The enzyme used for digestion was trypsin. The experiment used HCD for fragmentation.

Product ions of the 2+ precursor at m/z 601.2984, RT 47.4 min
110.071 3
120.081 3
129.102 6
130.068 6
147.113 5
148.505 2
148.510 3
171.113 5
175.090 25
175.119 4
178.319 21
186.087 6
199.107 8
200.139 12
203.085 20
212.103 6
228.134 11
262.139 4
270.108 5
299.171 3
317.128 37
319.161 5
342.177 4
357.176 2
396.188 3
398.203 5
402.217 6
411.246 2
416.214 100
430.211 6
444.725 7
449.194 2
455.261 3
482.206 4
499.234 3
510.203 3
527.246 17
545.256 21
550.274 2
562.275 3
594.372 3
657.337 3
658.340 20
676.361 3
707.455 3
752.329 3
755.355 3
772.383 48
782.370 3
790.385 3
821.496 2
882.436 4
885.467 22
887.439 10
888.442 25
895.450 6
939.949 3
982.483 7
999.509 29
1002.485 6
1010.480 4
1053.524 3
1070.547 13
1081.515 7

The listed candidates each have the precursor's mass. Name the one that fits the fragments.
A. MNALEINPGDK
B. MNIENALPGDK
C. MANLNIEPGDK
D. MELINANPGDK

C, namely MANLNIEPGDK. Matched b and y fragment ions: 9 for A, 5 for B, 14 for C and 5 for D.

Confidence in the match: firm
What each peak is:
  129.102 y1-H2O
  147.113 y1
  175.090 a2
  186.087 AN internal
  200.139 NL-CO internal
  203.085 b2
  228.134 NL internal
  262.139 y2
  270.108 PGD internal
  299.171 ANL internal
  317.128 b3
  319.161 y3
  342.177 NLN internal
  357.176 NIE internal
  398.203 y4-H2O
  402.217 a4
  416.214 y4
  430.211 b4
  455.261 NLNI internal
  527.246 y5-H2O
  545.256 y5
  657.337 b6
  658.340 y6
  755.355 y7-NH3
  772.383 y7
  885.467 y8
  982.483 y9-NH3
  999.509 y9
  1053.524 y10-NH3
  1070.547 y10
Probably co-isolated: TPNPDILC(+57.02)NR/2 at m/z 600.30, with y1 175.119, b2 199.107, y3 449.194, y4 562.275, y6 790.385, y7 887.439